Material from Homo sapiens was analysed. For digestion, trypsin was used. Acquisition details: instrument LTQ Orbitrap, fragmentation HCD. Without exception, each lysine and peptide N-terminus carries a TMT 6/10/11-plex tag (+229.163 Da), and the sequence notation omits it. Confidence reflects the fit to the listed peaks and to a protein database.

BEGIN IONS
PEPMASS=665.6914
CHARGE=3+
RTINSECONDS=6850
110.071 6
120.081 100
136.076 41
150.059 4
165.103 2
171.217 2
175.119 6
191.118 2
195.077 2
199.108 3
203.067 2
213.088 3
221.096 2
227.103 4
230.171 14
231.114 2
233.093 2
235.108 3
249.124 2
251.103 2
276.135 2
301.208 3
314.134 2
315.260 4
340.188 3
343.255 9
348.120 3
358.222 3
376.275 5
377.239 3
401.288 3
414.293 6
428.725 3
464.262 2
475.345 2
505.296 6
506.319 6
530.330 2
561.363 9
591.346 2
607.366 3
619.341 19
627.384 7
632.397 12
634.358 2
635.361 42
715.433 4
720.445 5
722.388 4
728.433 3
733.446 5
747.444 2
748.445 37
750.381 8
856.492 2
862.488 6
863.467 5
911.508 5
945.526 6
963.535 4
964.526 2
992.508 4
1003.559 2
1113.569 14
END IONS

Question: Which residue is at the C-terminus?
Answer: R (arginine).

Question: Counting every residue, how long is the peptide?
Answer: Residues: 14.

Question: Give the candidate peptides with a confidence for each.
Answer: FQNMLEFQTPELLR 99%

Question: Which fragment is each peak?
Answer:
120.081,imm(F)
619.341,b3
230.171,tag ion
750.381,b4
627.384,y5
175.119,y1
505.296,b2
863.467,b5
992.508,b6
722.388,a4
377.239,b1
340.188,PEL internal
401.288,y3
728.433,y6
1003.559,y8
856.492,y7
591.346,a3
530.330,y4

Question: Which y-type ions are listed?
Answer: y1, y3, y4, y5, y6, y7 and y8.

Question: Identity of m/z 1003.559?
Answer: m/z 1003.559 is due to y8, that is, the last 8 residues (FQTPELLR), charge 1+.

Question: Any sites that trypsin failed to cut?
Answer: None present.